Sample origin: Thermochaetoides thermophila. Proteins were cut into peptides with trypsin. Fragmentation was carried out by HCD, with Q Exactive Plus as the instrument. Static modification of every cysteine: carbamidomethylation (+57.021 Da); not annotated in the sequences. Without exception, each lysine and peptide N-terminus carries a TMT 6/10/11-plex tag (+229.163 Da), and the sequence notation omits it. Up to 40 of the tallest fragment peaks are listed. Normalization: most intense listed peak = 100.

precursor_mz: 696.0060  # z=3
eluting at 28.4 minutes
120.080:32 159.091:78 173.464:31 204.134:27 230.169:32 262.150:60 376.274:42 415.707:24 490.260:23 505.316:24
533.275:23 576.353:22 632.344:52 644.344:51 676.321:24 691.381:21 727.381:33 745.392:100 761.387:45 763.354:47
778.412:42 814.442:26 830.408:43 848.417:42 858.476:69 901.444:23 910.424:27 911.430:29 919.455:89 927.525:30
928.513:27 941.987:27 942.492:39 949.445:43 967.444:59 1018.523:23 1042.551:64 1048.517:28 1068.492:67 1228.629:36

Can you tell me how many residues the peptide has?
Length: 18 residues.

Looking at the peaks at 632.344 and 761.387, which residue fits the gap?
Gap: 129.043 | Match: glutamate (E) | Residue mass: 129.043

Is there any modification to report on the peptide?
No, none.

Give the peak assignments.
y2 = 262.15 | y4 = 490.26 | y6 = 676.32 | y7 = 763.35 | y8 = 910.42 | y9 = 967.44 | y10 = 1068.49 | b3 = 533.28 | b4 = 632.34 | b5 = 761.39 | b6 = 848.42 | b7 = 919.46 | b8 = 1018.52 | b6-18 = 830.41 | b7-18 = 901.44 | F immonium = 120.08 | intact tag = 230.17 | y8 iso1 = 911.43

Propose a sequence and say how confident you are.
- SESVESAVTGFSADLDSR | very strong, 99%

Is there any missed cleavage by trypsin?
There are none.